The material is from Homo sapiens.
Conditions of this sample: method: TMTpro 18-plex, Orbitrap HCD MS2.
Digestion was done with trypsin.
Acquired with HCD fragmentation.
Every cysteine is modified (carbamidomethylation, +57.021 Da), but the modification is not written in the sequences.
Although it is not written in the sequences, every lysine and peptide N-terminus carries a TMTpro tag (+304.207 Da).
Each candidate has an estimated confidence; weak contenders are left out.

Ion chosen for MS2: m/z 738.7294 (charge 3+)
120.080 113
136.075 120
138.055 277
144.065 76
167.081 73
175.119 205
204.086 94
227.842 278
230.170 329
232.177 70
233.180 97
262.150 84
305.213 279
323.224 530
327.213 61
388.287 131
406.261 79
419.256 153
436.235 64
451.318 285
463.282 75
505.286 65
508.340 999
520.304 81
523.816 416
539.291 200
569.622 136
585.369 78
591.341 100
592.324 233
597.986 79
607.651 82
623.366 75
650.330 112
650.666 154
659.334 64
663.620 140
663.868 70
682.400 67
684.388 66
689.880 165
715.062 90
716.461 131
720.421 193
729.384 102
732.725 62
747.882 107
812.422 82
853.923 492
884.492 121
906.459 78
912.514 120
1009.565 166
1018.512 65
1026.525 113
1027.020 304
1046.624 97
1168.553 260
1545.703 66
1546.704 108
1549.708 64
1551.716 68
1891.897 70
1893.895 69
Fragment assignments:
* 451.318 = y1 +K
* 508.340 = y2 +G
* 623.366 = y3 +N(deam)
* 720.421 = y4 +P
* 1046.624 = y7 +GLR
* 523.816 = y7²⁺
* 812.422 = y13²⁺
* 419.256 = b1 +N
* 520.304 = b2 +T
* 591.341 = b3 +A
* 906.459 = b7
* 1168.553 = b9 +FD
* 747.882 = b12²⁺ +GLR
* 853.923 = b14²⁺ +PN(deam)
* 732.725 = parent-H2O³⁺
* 327.213 = internal GLR
* 120.080 = immonium F
* 305.213 = intact tag
Proposed peptide: NTAGGSNFDGLRPN(deam)GK - almost certain
Calculated monoisotopic mass: 2213.1686 Da
Mass error: -1.0 ppm
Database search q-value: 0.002
Neutral mass: 2213.166 Da
Residues the ladder does not order: G4-N7, F8-D9, G10-R12